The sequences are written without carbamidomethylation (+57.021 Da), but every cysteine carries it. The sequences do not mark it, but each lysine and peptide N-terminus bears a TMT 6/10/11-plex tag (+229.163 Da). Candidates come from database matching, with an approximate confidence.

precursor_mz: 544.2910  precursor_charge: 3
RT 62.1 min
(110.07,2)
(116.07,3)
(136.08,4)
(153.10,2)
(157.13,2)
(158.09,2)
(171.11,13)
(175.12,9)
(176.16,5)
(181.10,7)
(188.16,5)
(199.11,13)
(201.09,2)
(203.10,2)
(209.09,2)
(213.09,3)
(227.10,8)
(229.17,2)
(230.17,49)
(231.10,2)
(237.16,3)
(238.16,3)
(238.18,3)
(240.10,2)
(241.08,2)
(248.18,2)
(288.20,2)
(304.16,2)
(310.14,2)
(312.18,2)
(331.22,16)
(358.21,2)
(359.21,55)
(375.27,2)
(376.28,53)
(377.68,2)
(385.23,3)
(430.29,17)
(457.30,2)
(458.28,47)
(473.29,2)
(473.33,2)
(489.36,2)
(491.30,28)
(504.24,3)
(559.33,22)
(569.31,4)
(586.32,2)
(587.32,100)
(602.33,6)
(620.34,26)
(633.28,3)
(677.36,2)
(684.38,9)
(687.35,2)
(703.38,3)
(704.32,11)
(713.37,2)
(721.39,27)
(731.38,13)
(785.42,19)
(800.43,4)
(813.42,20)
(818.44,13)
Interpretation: EVEPEPTEDK, probability 0.99
Mods: only the fixed ones
Molecular formula: C65[13C]8H117N13[15N]2O26
Intensity explained: 84%
Protein match: Eukaryotic translation initiation factor 2 subunit 2 (EIF2S2, P20042)
Peak assignments: 376.28 is y1; 491.30 is y2; 620.34 is y3; 721.39 is y4; 818.44 is y5; 359.21 is b1; 458.28 is b2; 587.32 is b3; 684.38 is b4; 813.42 is b5; 473.29 is y2-H2O; 602.33 is y3-H2O; 703.38 is y4-H2O; 800.43 is y5-H2O; 569.31 is b3-H2O; 331.22 is a1; 430.29 is a2; 559.33 is a3; 785.42 is a5; 171.11 is internal PT-CO; 181.10 is internal PT-H2O; 199.11 is internal PT; 203.10 is internal TE-CO; 209.09 is internal EP-H2O; 213.09 is internal TE-H2O; 227.10 is internal EP; 231.10 is internal TE; 230.17 is tag ion

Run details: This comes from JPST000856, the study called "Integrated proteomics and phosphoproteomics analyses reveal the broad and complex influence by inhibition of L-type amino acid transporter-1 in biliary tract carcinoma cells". The sample analysed here came from Homo sapiens. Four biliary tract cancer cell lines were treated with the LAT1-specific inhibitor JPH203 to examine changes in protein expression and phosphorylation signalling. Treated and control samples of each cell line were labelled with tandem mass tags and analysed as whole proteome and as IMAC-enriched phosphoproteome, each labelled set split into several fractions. Conditions of this sample: strain: KKU-213; material: biliary tract cancer cells; extract: whole proteome. Proteolytic enzyme: trypsin. Run on Q Exactive.